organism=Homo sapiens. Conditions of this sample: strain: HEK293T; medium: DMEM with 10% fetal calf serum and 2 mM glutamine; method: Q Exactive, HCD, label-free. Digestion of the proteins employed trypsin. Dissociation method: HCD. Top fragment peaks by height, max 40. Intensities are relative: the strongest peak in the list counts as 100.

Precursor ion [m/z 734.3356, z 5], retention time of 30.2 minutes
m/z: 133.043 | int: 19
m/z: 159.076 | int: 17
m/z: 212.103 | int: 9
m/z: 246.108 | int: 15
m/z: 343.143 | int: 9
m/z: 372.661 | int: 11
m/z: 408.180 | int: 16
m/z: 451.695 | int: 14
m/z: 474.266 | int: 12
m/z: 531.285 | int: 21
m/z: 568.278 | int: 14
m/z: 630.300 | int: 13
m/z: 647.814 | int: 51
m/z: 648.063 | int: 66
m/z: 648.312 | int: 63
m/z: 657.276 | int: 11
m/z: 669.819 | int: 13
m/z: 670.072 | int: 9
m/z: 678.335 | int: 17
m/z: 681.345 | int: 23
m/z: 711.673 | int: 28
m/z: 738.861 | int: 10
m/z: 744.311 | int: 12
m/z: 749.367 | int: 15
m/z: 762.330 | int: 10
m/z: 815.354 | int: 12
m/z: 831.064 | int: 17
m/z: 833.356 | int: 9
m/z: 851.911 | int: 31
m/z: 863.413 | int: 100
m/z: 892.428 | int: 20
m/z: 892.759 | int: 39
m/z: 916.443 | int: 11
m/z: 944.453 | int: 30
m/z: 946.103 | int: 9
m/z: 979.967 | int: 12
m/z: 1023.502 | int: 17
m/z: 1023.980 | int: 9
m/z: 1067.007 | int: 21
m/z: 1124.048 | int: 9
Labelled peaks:
474.266 y6
531.285 y11++
738.861 y15++
851.911 y17++ +PE
568.278 y17+++
944.453 y20++ +GGA
979.967 y21++ +A
1023.502 y22++ +S
1067.007 y23++ +S
711.673 y23+++
749.367 y24+++ +L
831.064 y27+++ +GGM
863.413 y28+++ +P
892.428 y29+++ +S
159.076 b2 +TG
246.108 b3 +S
762.330 b9
833.356 b10 +A
916.443 y10-NH3
657.276 b8-H2O
744.311 b9-H2O
815.354 b10-H2O
212.103 int. PGG
343.143 int. PGGM
133.043 imm. C(cam)
892.759 y29+++ isotope
Top candidate: TGSPSSSASAC[Carbamidomethyl]SPGGMLSSAGGAPEGKDDKKDTDVGGGGK
Probability correct: 90%
Runners-up: none found
Mods: carbamidomethylation on C11; Chemical formula: C145H239N45O62S2; Calculated mass: 3666.6374 Da; Backbone bonds with an ion: 16 of 39; Taxon: Homo sapiens; Measured neutral mass: 3666.642 Da; Order not fixed by the main ion series: T1-G2, P4-S9, G14-M16, G21-A23, P24-E25, G26-D29, K30-D34, V35-K40